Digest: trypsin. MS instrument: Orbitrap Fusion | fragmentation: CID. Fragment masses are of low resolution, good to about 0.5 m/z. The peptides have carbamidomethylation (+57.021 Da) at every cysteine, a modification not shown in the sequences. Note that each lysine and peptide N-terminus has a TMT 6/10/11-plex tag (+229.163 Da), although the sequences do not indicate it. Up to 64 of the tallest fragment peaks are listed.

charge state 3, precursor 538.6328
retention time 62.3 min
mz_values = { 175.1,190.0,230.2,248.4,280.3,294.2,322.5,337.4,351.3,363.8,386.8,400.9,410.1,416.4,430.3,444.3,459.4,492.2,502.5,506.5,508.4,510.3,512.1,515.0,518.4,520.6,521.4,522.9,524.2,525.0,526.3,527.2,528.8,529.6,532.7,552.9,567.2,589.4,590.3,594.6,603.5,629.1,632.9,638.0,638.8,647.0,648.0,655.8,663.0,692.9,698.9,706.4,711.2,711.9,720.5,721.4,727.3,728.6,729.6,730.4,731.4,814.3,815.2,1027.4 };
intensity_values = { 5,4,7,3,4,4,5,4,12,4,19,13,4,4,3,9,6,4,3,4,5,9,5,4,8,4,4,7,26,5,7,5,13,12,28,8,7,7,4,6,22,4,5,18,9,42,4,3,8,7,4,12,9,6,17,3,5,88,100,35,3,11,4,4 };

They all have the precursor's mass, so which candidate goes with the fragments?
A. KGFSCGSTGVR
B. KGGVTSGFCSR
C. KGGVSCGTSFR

The answer is C. Matched b and y ions per candidate: 5 for A, 9 for B and 17 for C.

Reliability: confident, 99%
Fragment annotation: y1 at 175.1 | b3^2 at 351.3 | b4^2 at 400.9 | b5^2 at 444.3 | y4-H2O at 492.2 | y4 at 510.3 | b6^2 at 524.2 | precursor-H2O^3 at 532.7 | b7^2 at 552.9 | y5 at 567.2 | b8^2 at 603.5 | b9-H2O^2 at 638.0 | b9^2 at 647.0 | b10^2 at 720.5 | y6 at 727.3 | y7 at 814.3 | y7 13C at 815.2 | y10 at 1027.4